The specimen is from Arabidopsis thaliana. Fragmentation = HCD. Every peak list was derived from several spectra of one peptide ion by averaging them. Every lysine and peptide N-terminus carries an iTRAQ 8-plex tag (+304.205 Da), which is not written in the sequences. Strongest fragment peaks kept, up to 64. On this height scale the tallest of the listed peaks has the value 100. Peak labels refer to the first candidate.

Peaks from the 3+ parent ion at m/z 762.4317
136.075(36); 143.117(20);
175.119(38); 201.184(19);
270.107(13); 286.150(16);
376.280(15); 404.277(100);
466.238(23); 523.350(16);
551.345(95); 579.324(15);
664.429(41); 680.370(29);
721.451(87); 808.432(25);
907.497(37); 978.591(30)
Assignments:
y1 175.119
y3 466.238
y4 579.324
y5 680.370
y6 808.432
y7 907.497
b1 404.277
b2 551.345
b3 664.429
b4 721.451
b7 978.591
y2-NH3 286.150
a1 376.280
a2 523.350
immonium Y 136.075
Proposed peptides:
  VFIGLSGLATDVQTLYQR	secure, 99%
PTMs: only the fixed ones
Chemical formula: C97[13C]7H169N26[15N]O30
Backbone bonds with an ion: 11 of 17
Protein match: Proteasome subunit beta type-3-A (PBC1, Q9XI05)
Location: 49-66
Organism: Arabidopsis thaliana